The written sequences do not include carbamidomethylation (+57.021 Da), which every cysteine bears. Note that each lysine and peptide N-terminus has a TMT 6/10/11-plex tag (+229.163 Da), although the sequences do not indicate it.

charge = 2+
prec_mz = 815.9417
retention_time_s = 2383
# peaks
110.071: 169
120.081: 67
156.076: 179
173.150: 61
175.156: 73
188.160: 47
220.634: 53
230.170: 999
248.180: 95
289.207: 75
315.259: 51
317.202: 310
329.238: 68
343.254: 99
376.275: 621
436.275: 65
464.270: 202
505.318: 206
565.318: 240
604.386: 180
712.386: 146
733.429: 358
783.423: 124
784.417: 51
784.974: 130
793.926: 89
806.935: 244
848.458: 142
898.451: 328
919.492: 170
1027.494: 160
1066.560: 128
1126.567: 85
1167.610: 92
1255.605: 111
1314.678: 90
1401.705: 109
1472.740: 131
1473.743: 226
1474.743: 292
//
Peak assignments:
- Imm-F, 120.081
- whole tag, 230.170
- a1, 289.207
- b1, 317.202
- y1, 376.275
- a2, 436.275
- b2, 464.270
- y2, 505.318
- b3, 565.318
- y3, 604.386
- b4, 712.386
- y4, 733.429
- b5, 783.423
- precursor-H2O²⁺, 806.935
- y5, 848.458
- b6, 898.451
- y6, 919.492
- b7, 1027.494
- y7, 1066.560
- b8, 1126.567
- y8, 1167.610
- b9, 1255.605
- y9, 1314.678
Proposed sequence: SFTFAN(deam)EVEK (confidence 0.99)
Precursor error: +2.0 ppm; Source protein: Rubrerythrin family protein (DQK91_17010, A0A6P1ZDZ5); Taxon: Oceanidesulfovibrio marinus; Residues whose order the peaks leave open: none

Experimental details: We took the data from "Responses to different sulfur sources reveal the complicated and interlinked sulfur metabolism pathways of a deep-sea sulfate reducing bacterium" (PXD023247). Organism(s): Oceanidesulfovibrio marinus. The sample: run type: fraction series; strain: CS1; material: cells. The protein sample was treated with trypsin for digestion. Acquisition: HCD on Q Exactive Plus.